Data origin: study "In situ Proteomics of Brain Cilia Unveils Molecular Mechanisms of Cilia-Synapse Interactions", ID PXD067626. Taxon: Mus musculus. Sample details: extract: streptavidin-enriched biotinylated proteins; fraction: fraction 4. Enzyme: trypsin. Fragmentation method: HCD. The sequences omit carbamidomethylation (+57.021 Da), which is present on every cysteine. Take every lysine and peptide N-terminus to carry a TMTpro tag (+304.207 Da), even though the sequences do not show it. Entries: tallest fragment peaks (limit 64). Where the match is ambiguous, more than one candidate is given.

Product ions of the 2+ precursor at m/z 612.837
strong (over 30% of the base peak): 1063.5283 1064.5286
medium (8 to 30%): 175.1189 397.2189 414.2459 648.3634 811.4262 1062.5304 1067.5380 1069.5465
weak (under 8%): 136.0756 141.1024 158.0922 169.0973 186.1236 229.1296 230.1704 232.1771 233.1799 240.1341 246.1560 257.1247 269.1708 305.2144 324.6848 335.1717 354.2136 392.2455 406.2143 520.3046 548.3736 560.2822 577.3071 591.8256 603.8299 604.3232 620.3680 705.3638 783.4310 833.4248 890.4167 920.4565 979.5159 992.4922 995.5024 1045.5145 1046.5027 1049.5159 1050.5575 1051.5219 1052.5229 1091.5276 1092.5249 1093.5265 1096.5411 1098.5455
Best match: SQQYPAAR, probability 0.99
Chemical formula: C47[13C]7H86N14[15N]2O16
Calculated mass: 1223.6583 Da
Intensity explained: 31%
Backbone bonds with an ion: 6 of 7
Species: Mus musculus
Order taken from the database: P5-A6
Peak annotations: 175.12: y_1, 246.16: y_2, 414.25: y_4, 577.31: y_5, 705.36: y_6, 833.42: y_7, 392.25: b_1, 520.30: b_2, 648.36: b_3, 811.43: b_4, 979.52: b_6, 1050.56: b_7, 158.09: y_1-NH3, 229.13: y_2-NH3, 397.22: y_4-NH3, 560.28: y_5-NH3, 620.37: a_3, 783.43: a_4, 603.83: parent-H2O^2+, 604.32: parent-NH3^2+, 240.13: internal-PAA, 136.08: Y immonium, 305.21: intact tag